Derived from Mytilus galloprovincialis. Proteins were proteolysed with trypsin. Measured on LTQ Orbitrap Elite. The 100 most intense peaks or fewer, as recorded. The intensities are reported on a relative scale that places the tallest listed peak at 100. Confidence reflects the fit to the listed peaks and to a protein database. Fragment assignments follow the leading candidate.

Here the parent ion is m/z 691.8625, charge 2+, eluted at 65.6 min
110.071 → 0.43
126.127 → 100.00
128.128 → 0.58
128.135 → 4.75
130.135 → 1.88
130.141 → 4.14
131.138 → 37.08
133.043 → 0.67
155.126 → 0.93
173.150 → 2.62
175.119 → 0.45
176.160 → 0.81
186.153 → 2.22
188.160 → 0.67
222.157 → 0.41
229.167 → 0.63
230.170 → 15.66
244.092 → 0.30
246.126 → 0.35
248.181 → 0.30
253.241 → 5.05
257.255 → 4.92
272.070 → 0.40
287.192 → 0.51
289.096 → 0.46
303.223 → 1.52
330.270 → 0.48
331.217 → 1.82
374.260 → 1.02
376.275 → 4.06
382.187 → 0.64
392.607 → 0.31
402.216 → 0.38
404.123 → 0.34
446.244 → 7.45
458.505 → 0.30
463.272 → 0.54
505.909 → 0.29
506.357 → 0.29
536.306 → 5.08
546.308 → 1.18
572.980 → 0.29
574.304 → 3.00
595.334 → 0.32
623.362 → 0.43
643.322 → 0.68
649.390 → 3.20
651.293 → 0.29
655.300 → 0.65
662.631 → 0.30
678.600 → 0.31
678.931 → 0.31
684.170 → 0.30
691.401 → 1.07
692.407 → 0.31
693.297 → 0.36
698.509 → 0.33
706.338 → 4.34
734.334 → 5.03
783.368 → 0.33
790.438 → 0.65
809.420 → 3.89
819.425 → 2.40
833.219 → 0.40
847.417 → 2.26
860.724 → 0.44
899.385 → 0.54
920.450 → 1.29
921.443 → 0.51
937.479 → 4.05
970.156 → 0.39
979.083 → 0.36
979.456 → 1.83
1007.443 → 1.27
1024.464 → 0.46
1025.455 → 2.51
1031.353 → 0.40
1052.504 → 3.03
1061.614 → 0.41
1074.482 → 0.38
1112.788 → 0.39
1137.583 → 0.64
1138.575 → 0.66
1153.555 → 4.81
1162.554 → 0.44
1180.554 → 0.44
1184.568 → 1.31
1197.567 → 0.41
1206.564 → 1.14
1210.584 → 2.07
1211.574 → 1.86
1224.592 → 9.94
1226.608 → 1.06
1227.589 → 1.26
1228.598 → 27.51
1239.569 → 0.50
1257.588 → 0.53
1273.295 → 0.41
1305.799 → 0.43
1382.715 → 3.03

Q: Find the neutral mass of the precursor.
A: Taking the proton mass 1.00728 off the m/z and then multiplying by 2 gives 1381.710 Da.

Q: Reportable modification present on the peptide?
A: Yes. To be listed: a TMT 6/10/11-plex tag on the N-terminus, carbamidomethylation on C4, carbamidomethylation on C6 and a TMT 6/10/11-plex tag on K7.

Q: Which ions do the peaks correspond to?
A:
m/z 376.275: y1
m/z 536.306: y2
m/z 649.390: y3
m/z 809.420: y4
m/z 937.479: y5
m/z 1052.504: y6
m/z 331.217: b1
m/z 446.244: b2
m/z 574.304: b3
m/z 734.334: b4
m/z 847.417: b5
m/z 1007.443: b6
m/z 920.450: y5-NH3
m/z 303.223: a1
m/z 546.308: a3
m/z 706.338: a4
m/z 819.425: a5
m/z 979.456: a6
m/z 1382.715: prec
m/z 404.123: DQC[+57.0215] internal
m/z 133.043: imm. C(cam)
m/z 230.170: cleaved tag
m/z 126.127: reporter ion
m/z 128.128: reporter ion
m/z 128.135: reporter ion
m/z 130.135: reporter ion
m/z 130.141: reporter ion
m/z 131.138: reporter ion

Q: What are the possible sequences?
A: [+229.1629]-TDQC[+57.0215]LC[+57.0215]K[+229.1629]
Probability correct: 99%

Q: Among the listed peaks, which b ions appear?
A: b1, b2, b3, b4, b5 and b6.